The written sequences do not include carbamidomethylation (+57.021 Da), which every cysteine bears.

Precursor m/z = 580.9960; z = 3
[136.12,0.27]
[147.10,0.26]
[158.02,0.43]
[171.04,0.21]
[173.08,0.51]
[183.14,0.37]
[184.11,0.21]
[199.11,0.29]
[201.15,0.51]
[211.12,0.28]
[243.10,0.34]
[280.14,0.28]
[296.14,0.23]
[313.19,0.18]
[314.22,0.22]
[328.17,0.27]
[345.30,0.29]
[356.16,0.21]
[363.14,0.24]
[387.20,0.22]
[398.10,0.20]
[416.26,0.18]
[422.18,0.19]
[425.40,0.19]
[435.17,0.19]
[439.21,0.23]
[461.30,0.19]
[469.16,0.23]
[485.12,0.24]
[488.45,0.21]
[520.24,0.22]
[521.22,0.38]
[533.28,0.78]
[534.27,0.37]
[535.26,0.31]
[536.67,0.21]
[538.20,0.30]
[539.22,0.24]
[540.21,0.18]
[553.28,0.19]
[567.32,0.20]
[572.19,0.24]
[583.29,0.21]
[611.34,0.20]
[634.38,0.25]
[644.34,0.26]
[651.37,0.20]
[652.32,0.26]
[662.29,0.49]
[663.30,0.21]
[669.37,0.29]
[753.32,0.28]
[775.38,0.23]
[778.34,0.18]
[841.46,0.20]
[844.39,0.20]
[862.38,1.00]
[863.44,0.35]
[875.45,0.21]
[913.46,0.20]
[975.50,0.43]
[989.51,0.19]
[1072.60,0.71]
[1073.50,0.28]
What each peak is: y1 +K 147.10; y3 +ES 363.14; y5 +GI 533.28; y6 +E 662.29; y7 +L 775.38; y8 +S 862.38; y9 +I 975.50; y9²⁺ 488.45; y10 +P 1072.60; y10²⁺ 536.67; b2 +VT 201.15; b3 +I 314.22; b7 669.37; y6-H2O 644.34; y8-H2O 844.39; b2-H2O 183.14; b3-H2O 296.14; b7-H2O 651.37; b7-NH3 652.32; a2 173.08; y5 13C 534.27; y6 13C 663.30; y8 13C 863.44; y10 13C 1073.50
Match: VTIAGNLPISLEGIESK, probability 99%
Elemental formula: C77H133N19O26
Calculated mass: 1739.9669 Da
Mass error: -0.4 ppm
Explained intensity: 48%
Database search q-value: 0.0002
Protein match: Taurine dioxygenase (Tery_3110, Q10ZT1)
Taxon: Trichodesmium erythraeum
Precursor neutral mass: 1739.966 Da

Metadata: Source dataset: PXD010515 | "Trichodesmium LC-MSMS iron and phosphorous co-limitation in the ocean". Sample species: Trichodesmium erythraeum IMS101. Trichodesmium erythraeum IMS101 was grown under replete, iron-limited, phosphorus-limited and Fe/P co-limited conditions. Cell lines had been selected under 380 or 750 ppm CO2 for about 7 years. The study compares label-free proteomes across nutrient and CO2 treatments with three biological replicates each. Conditions of this sample: strain: IMS101. The digestion used trypsin. Data acquired on Orbitrap Fusion. Low-resolution MS/MS; allow 0.5 m/z on fragment masses.